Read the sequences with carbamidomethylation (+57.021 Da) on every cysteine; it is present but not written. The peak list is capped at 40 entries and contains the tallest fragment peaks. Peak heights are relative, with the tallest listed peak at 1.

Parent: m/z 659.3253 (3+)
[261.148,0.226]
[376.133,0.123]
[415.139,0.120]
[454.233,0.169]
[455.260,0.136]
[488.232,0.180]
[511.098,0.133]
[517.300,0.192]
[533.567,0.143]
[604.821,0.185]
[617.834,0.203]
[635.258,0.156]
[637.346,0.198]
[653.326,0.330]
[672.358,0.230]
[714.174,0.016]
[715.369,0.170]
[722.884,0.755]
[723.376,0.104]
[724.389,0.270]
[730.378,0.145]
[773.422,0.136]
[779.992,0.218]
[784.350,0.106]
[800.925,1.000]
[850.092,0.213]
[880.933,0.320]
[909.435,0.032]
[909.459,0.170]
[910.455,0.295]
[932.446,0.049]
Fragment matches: 672.358: y11²⁺, 722.884: y12²⁺, 800.925: y14²⁺, 880.933: y15²⁺, 909.459: y16²⁺, 376.133: b4, 415.139: b5-H2O, 653.326: precursor-H2O³⁺
Likeliest peptide: GTGCGVTWVELTPETGRR (prob. 90%)
Formula: C83H134N26O28S | Calculated mass: 1974.9582 Da | Precursor mass error: -2.1 ppm | Bonds covered: 5 of 17

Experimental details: The sample was sourced from Chlamydomonas reinhardtii. Sample conditions: material: purified mitochondria; extract: immunoprecipitation eluate. Peptides were produced with trypsin as the protease. Acquisition was done on Q Exactive.